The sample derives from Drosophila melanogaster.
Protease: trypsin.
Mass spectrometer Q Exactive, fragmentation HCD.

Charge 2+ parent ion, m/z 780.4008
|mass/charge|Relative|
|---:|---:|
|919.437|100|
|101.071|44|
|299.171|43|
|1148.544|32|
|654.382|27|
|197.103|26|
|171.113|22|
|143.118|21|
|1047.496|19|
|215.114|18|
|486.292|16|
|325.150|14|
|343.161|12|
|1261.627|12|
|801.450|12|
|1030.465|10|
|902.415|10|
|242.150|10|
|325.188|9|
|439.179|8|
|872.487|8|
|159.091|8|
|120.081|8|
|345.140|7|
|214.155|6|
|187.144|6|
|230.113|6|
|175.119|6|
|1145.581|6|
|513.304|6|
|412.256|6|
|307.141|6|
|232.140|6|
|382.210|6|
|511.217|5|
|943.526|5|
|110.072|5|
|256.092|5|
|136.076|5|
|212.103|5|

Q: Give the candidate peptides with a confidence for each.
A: GLQLTQPNTNNFGR
Match probability: 99%

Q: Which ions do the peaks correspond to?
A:
- imm. Q, 101.071
- imm. F, 120.081
- a2, 143.118
- b2, 171.113
- y1, 175.119
- PN internal, 212.103
- LQ-CO internal, 214.155
- y2-NH3, 215.114
- TQ internal, 230.113
- y2, 232.140
- LQ internal, 242.150
- b3, 299.171
- b4, 412.256
- b5, 513.304
- y8-NH3, 902.415
- y8, 919.437
- y9-NH3, 1030.465
- y9, 1047.496
- y10, 1148.544
- y11, 1261.627

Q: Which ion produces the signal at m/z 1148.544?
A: m/z 1148.544 is assigned as y10, that is, the last 10 residues (TQPNTNNFGR), charge 1+.

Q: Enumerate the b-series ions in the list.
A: b2, b3, b4 and b5.

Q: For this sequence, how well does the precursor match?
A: The m/z calculates to 780.3999, so the error is +1.2 ppm.